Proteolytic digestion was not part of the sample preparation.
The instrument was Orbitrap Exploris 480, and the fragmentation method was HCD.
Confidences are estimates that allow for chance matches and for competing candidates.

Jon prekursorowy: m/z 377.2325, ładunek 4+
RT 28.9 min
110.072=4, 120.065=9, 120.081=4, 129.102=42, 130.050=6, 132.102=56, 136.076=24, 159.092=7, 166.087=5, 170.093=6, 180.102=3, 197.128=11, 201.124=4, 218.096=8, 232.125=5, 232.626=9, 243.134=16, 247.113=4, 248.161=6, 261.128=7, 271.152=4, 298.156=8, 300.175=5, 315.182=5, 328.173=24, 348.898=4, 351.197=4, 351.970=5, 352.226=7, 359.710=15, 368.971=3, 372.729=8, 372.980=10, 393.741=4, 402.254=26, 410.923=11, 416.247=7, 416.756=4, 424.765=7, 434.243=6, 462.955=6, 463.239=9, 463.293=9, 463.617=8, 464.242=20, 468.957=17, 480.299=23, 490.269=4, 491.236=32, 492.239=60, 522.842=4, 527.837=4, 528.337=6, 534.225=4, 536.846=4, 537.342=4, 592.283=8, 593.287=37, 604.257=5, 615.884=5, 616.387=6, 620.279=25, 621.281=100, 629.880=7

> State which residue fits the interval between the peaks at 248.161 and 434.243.
The gap equals 186.082 and corresponds to tryptophan (W), which has a residue mass of 186.079.

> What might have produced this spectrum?
KRRYNIKLWKT, 99%

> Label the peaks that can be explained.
{"120.065": "y1", "136.076": "immonium Y", "159.092": "immonium W", "248.161": "y2", "351.197": "b5-NH3++", "359.710": "b5++", "372.729": "precursor-H2O++++", "372.980": "precursor-NH3++++", "416.247": "b6++", "434.243": "y3", "462.955": "b10+++", "463.293": "b10+++ isotope", "480.299": "b7++", "527.837": "b8-H2O++", "528.337": "b8-NH3++", "536.846": "b8++", "629.880": "b9++"}